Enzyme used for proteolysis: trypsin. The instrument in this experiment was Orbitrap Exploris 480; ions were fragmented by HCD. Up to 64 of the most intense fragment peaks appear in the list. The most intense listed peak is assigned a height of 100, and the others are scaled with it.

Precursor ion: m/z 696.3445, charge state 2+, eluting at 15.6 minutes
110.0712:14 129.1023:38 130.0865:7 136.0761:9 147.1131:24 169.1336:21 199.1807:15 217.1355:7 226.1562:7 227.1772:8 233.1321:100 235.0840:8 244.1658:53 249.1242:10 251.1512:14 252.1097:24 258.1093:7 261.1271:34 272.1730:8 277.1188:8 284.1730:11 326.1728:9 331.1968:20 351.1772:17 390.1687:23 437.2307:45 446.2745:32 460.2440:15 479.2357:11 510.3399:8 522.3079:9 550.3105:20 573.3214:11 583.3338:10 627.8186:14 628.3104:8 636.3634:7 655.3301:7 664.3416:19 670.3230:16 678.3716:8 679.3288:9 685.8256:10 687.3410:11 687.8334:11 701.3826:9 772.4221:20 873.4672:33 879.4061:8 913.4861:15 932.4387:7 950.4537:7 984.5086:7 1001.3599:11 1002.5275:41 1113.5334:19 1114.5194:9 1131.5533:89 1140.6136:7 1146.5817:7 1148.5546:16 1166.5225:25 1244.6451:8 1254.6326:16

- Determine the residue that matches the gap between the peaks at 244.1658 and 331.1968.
  Difference 87.0310, in line with serine (S) (residue mass 87.0320).

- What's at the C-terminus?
  Lysine, K.

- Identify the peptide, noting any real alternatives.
  M(+15.99)IEETAQIESPK (0.99)

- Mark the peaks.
  233.1321 -> a2+ | 1131.5533 -> y10+ | 244.1658 -> y2+ | 437.2307 -> y8++ | 129.1023 -> y1-H2O+ | 261.1271 -> b2+ | 873.4672 -> y8+ | 147.1131 -> y1+ | 390.1687 -> b3+ | 331.1968 -> y3+ | 772.4221 -> y7+ | 1113.5334 -> y10-H2O+ | 664.3416 -> precursor-CH4SO++ | 460.2440 -> y4+ | 687.8334 -> precursor-NH3++ | 687.3410 -> precursor-H2O++ | 573.3214 -> y5+ | 1114.5194 -> y10-NH3+ | 701.3826 -> y6+ | 326.1728 -> b3-CH4SO+ | 1244.6451 -> y11+ | 932.4387 -> b8+ | 130.0865 -> y1-NH3+ | 226.1562 -> y2-H2O+ | 984.5086 -> y9-H2O+

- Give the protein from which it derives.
  Archaeal Lon protease (lon, Q6LY07, Methanococcus maripaludis), residues 96 to 107.

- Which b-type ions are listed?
  b2, b3 and b8.

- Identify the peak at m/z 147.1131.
  The ion y1+ gives the peak at m/z 147.1131; it corresponds to the last residue (K), charge 1+.

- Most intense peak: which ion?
  The ion at m/z 233.1321 is a2+, corresponding to the first 2 residues (MI), charge 1+, minus CO.